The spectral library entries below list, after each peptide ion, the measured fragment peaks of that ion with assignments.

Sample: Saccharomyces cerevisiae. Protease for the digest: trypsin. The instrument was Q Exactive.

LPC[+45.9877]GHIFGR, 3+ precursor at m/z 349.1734
86.097 = 100% immonium L/I,
97.065 = 1%,
101.060 = 1%,
110.071 = 19% immonium H,
120.081 = 4% immonium F,
129.102 = 2%,
162.102 = 1%,
167.092 = 5% internal GH-28,
171.058 = 3%,
175.118 = 10% y1,
183.148 = 1% a2,
195.087 = 7% internal GH,
207.074 = 4%,
215.113 = 3% y2-17,
219.061 = 16% internal PC[+45.9877]-28,
221.073 = 1%,
223.155 = 3%,
232.139 = 12% y2,
247.055 = 4% internal PC[+45.9877],
304.077 = 2% internal PC[+45.9877]G,
308.172 = 5% internal GHI,
311.478 = 4% y8^3,
315.178 = 16% y5^2,
343.690 = 7% y6^2,
344.084 = 13% internal C[+45.9877]GH,
362.181 = 3% y3-17,
372.079 = 2%,
379.208 = 40% y3,
409.675 = 2% y7-17^2,
413.141 = 9%,
418.187 = 15% y7^2,
441.136 = 11% internal PC[+45.9877]GH,
457.168 = 3% internal C[+45.9877]GHI,
466.712 = 6% y8^2,
492.290 = 39% y4,
526.227 = 2% a5,
554.221 = 3% b5,
629.350 = 9% y5,
686.371 = 25% y6,
835.366 = 24% y7
Chance of being right: 0.99

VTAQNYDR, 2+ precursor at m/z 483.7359
70.066 = 7%,
72.081 = 100% immonium V,
74.060 = 9% immonium T,
84.045 = 4% immonium Q-17,
84.081 = 8%,
86.097 = 32%,
89.071 = 7%,
101.071 = 8% immonium Q,
110.071 = 4%,
128.107 = 24%,
129.102 = 8%,
138.091 = 5%,
145.096 = 15% internal TA-28,
155.117 = 5%,
157.133 = 8%,
173.092 = 9% internal TA,
173.128 = 52% a2,
175.118 = 32% y1,
183.076 = 6%,
183.112 = 26% b2-18,
185.127 = 4%,
189.086 = 4%,
200.102 = 8% internal AQ,
201.123 = 28% b2,
254.149 = 7% b3-18,
290.144 = 5% y2,
339.152 = 4% y5-18^2,
348.157 = 2% y5^2,
453.205 = 10% y3,
467.308 = 3%,
550.223 = 6% y4-17,
567.249 = 36% y4,
678.283 = 14% y5-17,
695.309 = 26% y5,
731.306 = 4%,
749.340 = 5%,
766.344 = 66% y6,
783.320 = 4%,
867.391 = 30% y7,
877.367 = 4%
Chance of being right: 0.99

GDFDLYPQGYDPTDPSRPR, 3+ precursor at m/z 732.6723
173.054 = 4% b2,
175.118 = 15% y1,
187.142 = 4%,
215.138 = 4%,
217.136 = 27%,
226.118 = 8% internal PQ,
229.117 = 6% internal DL,
235.107 = 5% internal DF-28,
249.160 = 5%,
263.101 = 22% internal DF,
272.171 = 7% y2,
320.123 = 6% b3,
336.118 = 5% internal GYD,
374.175 = 4%,
417.139 = 5% b4-18,
435.151 = 19% b4,
463.246 = 25% y8^2,
503.214 = 5%,
520.237 = 5% a5,
544.205 = 6%,
548.229 = 15% b5,
553.192 = 8%,
561.227 = 37% internal PQGYD,
595.329 = 7% y5-17,
612.356 = 100% y5,
659.384 = 5%,
724.289 = 8%,
743.355 = 51% y13^2,
769.380 = 5%,
774.414 = 6%,
824.886 = 7% y14^2,
825.883 = 7%,
874.357 = 30%,
881.428 = 5% y15^2,
902.468 = 6%,
908.450 = 7% y8-17,
925.482 = 44% y8,
1037.415 = 7%,
1307.669 = 6%,
1308.655 = 5%
Chance of being right: 0.99

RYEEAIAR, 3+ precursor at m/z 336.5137
70.066 = 41%,
72.081 = 82%,
74.060 = 9%,
84.045 = 29% immonium E-18,
84.081 = 38%,
86.097 = 100% immonium L/I,
87.056 = 21%,
102.055 = 30% immonium E,
104.053 = 11%,
110.071 = 13%,
129.102 = 41%,
130.086 = 19%,
136.075 = 31% immonium Y,
147.112 = 37%,
175.118 = 46% y1,
183.112 = 24%,
209.104 = 15%,
226.117 = 10%,
229.129 = 11% y2-17,
234.144 = 11%,
246.155 = 52% y2,
249.159 = 11%,
262.139 = 26%,
288.202 = 12%,
302.662 = 9%,
320.172 = 15% b2,
323.145 = 19%,
357.248 = 29%,
359.240 = 36% y3,
361.206 = 14%,
389.251 = 10%,
397.207 = 12%,
430.277 = 16% y4,
436.228 = 11%,
449.212 = 23% b3,
460.283 = 11%,
539.282 = 14%,
550.264 = 20% a4,
573.333 = 17%,
578.256 = 29% b4
Chance of being right: 0.99